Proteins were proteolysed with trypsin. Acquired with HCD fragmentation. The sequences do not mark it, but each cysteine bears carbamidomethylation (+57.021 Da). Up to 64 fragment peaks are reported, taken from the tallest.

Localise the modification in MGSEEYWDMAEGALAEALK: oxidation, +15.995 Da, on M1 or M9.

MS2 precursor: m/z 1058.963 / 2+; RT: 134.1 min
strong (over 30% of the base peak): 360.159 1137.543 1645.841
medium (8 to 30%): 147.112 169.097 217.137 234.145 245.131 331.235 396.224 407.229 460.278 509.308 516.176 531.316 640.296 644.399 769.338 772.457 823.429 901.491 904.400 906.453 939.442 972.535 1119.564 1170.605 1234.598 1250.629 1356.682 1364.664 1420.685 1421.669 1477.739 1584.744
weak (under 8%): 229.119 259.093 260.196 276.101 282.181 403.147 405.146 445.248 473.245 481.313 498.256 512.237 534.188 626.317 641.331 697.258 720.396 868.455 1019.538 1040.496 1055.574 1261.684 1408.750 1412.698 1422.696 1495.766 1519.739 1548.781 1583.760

The site turns out to be M9: MGSEEYWDM[Oxidation]AEGALAEALK. What is seen for y11 at 1119.564, y12 at 1234.598 and y13 at 1420.685 fits M9 and does not fit M1.

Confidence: 99%
Labelled peaks: 147.112 y1; 260.196 y2; 276.101 b3; 331.235 y3; 403.147 internal-GSEE; 405.146 b4; 460.278 y4; 516.176 b5-H2O; 531.316 y5; 534.188 b5; 644.399 y6; 697.258 b6; 772.457 y8; 901.491 y9; 972.535 y10; 1055.574 y11-CH4SO; 1119.564 y11; 1170.605 y12-CH4SO; 1234.598 y12; 1356.682 y13-CH4SO; 1420.685 y13; 1519.739 y14-CH4SO; 1583.760 y14
Probably co-isolated: MIDLPALNLPTGLEQYDSK (2+, m/z 1059.54): 234.145 y2; 245.131 b2; 360.159 b3; 473.245 b4; 512.237 y4; 640.296 y5; 641.331 b6; 769.338 y6; 939.442 y8; 1040.496 y9; 1137.543 y10; 1250.629 y11; 1364.664 y12; 1645.841 y15